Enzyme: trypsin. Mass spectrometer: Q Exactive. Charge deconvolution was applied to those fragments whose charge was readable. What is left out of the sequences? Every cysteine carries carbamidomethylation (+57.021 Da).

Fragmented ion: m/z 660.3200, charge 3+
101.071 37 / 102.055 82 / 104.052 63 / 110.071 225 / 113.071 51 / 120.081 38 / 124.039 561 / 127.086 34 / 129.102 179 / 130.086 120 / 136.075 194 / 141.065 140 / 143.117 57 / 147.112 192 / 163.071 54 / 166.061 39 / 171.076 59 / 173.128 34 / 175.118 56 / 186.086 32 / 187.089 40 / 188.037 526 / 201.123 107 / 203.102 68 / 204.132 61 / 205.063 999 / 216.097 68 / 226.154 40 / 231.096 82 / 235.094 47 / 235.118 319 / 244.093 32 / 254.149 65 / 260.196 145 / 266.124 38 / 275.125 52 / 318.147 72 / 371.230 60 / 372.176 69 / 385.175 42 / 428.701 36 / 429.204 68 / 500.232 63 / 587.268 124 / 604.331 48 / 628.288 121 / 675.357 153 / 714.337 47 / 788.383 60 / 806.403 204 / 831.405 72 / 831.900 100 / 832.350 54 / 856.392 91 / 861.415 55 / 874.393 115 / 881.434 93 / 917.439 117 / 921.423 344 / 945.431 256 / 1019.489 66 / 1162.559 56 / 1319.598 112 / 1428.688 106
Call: GM(+15.99)IPHHQGAIDMANTELK [99%]
Elemental formula: C83H135N25O27S2
Calculated monoisotopic mass: 1977.9401 Da
Error: -1.0 ppm
Explained intensity: 67%
Backbone bonds with an ion: 12 of 17
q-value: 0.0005
Neutral mass: 1977.938 Da
Ion assignments:
  101.07 imm(Q)
  102.06 imm(E)
  104.05 imm(M)
  110.07 imm(H)
  129.10 y1-H2O
  130.09 y1-NH3
  141.07 b2-CH4SO
  147.11 y1
  186.09 internal QG
  203.10 internal TE-CO
  205.06 b2
  216.10 internal NT
  231.10 internal TE
  235.12 internal PH
  254.15 b3-CH4SO
  260.20 y2
  266.12 internal HQ
  275.13 internal HH
  318.15 b3
  371.23 y3-H2O
  372.18 internal PHH
  428.70 b8-H2O++
  500.23 internal PHHQ
  587.27 b11++
  604.33 y5
  628.29 internal PHHQGA
  675.36 y6
  714.34 y13++
  788.38 y7-H2O
  806.40 y7
  831.41 y15++
  831.90 y15++ isotope
  856.39 b8-H2O
  874.39 b8
  881.43 b9-CH4SO
  917.44 a9
  921.42 y8
  945.43 b9
  1162.56 y11